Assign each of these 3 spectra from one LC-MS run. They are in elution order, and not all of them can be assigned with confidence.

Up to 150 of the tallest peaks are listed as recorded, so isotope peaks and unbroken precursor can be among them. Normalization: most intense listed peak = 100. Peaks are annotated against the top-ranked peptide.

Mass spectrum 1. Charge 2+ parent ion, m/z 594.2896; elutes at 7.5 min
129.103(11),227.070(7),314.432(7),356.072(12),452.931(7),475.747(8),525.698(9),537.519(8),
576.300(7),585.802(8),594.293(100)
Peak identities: -
Candidates: none found
Neutral mass: 1186.565 Da

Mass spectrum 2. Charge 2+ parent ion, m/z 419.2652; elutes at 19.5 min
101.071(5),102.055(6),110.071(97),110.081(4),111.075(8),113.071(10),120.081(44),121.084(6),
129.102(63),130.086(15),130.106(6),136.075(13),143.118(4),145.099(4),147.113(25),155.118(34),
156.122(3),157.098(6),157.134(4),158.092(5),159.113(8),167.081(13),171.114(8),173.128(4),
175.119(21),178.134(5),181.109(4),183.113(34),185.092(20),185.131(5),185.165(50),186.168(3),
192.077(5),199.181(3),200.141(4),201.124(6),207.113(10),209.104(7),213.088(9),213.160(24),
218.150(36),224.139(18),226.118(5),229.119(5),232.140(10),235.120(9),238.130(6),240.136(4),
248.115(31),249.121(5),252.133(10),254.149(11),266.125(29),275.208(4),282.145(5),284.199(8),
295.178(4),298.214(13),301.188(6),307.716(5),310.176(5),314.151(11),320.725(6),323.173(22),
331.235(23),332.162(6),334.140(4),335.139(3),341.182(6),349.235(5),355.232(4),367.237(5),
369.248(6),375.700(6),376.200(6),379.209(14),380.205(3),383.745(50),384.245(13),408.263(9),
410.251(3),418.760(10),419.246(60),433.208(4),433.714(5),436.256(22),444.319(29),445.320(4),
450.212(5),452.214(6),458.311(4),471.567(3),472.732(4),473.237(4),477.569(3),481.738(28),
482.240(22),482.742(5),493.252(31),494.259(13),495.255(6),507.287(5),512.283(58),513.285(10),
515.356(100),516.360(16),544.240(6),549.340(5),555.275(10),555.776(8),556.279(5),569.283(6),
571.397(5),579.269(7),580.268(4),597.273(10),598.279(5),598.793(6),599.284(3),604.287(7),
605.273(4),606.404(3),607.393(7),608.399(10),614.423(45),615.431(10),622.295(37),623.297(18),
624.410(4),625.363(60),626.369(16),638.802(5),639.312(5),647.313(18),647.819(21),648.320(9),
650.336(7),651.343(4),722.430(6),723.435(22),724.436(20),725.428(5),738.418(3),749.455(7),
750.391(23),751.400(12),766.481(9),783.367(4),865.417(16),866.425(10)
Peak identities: 129.102 [y1-H2O], 625.363 [y6], 512.283 [y5], 185.165 [a2], 147.113 [y1], 213.160 [b2], 626.369 [y6 M+1], 130.086 [y1-NH3], 513.285 [y5 M+1], 130.106 [y1-H2O M+1], 301.188 [y3], 495.255 [y5-NH3], 186.168 [a2 M+1]
Candidates:
1) IVIPNGPK (confidence 60%)
2) anything else (confidence 40%)
Neutral mass: 836.516 Da
Probable second peptide in the scan: IGAHPSFPDKENFGR/4 at m/z 418.71, with 171.114 [b2], 175.119 [y1], 232.140 [y2], 379.209 [b4], 493.252 [y4], 622.295 [y5], 750.391 [y6], 865.417 [y7]

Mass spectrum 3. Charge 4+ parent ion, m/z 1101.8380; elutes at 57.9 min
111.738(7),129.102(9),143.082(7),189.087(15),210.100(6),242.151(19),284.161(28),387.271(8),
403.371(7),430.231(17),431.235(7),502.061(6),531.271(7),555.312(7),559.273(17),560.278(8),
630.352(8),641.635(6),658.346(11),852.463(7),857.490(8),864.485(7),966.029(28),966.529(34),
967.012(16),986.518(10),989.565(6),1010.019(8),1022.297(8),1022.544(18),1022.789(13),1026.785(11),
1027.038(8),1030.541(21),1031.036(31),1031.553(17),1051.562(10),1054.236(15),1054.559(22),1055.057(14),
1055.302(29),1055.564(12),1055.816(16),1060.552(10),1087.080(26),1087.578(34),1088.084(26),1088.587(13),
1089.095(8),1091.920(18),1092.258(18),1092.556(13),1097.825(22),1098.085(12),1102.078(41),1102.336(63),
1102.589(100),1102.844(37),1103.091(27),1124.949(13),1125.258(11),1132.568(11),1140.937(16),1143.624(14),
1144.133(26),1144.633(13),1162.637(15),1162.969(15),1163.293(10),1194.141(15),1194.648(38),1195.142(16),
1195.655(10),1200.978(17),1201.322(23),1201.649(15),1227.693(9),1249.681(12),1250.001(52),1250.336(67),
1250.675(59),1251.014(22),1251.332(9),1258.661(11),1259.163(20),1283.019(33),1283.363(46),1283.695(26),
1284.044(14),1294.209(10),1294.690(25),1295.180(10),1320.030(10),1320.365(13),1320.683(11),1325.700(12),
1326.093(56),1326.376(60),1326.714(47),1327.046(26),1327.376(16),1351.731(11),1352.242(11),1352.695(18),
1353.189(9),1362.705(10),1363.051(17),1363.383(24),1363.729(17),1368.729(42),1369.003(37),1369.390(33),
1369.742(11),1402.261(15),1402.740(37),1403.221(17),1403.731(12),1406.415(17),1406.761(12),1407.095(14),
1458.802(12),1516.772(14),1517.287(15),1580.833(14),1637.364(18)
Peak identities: -
Candidates: no peptide assigned
Neutral mass: 4403.323 Da

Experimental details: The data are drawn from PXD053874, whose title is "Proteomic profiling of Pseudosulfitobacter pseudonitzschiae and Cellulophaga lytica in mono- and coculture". Species listed for the study: Cellulophaga lytica and Pseudosulfitobacter pseudonitzschiae. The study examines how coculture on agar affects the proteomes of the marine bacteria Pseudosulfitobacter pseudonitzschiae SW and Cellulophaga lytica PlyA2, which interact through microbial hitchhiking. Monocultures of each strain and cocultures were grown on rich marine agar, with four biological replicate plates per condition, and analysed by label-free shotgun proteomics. Cells harvested from RMAR agar plates, lysed in SDS/DTT buffer by sonication, digested using protein aggregation capture on microparticles; nano-LC (nLC1000) Orbitrap Exploris 480 data-dependent MS/MS, label-free quantification with MaxQuant. Proteins were proteolysed with trypsin. The spectra come from Orbitrap Exploris 480, and fragmentation was by HCD.